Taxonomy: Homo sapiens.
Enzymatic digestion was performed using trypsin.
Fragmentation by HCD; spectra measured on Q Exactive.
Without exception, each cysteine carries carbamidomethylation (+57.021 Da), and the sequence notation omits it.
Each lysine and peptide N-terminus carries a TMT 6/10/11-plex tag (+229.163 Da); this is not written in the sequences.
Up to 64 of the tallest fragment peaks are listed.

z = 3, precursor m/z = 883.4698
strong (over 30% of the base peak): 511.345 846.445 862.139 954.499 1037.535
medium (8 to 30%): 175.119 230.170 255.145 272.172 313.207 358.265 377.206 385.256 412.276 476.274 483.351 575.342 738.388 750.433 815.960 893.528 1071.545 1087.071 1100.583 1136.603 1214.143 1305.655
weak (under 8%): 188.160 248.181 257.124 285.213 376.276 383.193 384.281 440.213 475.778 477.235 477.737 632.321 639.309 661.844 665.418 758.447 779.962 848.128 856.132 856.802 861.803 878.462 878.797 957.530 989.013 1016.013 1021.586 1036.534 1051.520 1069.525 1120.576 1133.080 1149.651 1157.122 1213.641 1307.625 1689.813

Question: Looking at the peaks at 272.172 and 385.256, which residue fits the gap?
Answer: The separation is 113.084, consistent with leucine or isoleucine (L/I) at residue mass 113.084.

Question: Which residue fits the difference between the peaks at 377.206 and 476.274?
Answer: The distance between the peaks is 99.068, which fits the residue mass of valine (V), 99.068.

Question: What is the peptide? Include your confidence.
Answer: M(+15.99)VVPGLDGAQIPRDPSQQELPR
Match probability: 99%
Could also be: none

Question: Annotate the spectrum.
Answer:
ion	m/z
y1	175.119
cleaved tag	230.170
y2-NH3	255.145
int. QQ	257.124
y2	272.172
b1	377.206
int. PGLD	383.193
y3	385.256
b2-CH4SO	412.276
int. PGLDG	440.213
b2	476.274
b3-CH4SO	511.345
b3	575.342
y11^2	661.844
b5-CH4SO	665.418
y15^2	846.445
precursor-CH4SO^3	862.139
b7-CH4SO	893.528
y8	954.499
b7	957.530
y18^2	989.013
b9-CH4SO	1021.586
y19^2	1037.535
y9-H2O	1051.520
y9	1069.525
y20^2	1087.071
y21^2	1136.603
b10-CH4SO	1149.651
b10	1213.641
y11-NH3	1305.655

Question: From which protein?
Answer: Fatty acid synthase (FASN, P49327), residues 1159 to 1180.

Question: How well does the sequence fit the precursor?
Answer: Using the theoretical m/z of 883.4724, one obtains an error of -3.0 ppm.

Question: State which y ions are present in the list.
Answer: y1, y2, y3, y8, y9, y11, y15, y18, y19, y20 and y21.